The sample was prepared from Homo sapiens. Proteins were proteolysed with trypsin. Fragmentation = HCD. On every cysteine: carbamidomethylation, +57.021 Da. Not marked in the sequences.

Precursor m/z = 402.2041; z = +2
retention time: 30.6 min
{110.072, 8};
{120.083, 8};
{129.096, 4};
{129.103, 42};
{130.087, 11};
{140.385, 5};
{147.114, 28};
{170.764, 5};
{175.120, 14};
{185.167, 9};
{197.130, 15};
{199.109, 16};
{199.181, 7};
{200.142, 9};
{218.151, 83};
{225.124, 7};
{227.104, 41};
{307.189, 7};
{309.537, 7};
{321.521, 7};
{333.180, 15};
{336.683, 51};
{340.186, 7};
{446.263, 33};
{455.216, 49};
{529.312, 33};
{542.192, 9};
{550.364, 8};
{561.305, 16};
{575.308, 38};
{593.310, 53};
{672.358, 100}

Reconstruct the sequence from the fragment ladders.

Neutral mass 802.394 Da (precursor m/z 402.2041, 2+).

We read the y series from the C-terminus, starting from water plus a proton (19.018):
y1 147.114: +128.096 = K
y2 218.151: +71.037 = A
y3 333.180: +115.029 = a gap consistent with D
y4 446.263: +113.083 = L/I
y5 575.308: +129.045 = E
y6 672.358: +97.050 = P
MH+ - last y ion: 131.04 = M

The steps fix MPEL[gap 115.029]AK, where a mass stands for residues that they leave open. Leu and Ile weigh the same, so both are written L.

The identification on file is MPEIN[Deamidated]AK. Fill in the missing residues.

115.029 = N[Deamidated] (calculated 115.027)
The peptide's calculated mass is 802.389 Da.

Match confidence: 0.99
What each peak is: 672.358 y6, 218.151 y2, 336.683 y6++, 455.216 int. PEIN[Deamidated], 129.103 y1-H2O, 227.104 int. PE, 575.308 y5, 446.263 y4, 147.114 y1, 199.109 int. PE-CO, 333.180 y3, 130.087 y1-NH3, 200.142 y2-H2O, 340.186 int. PEI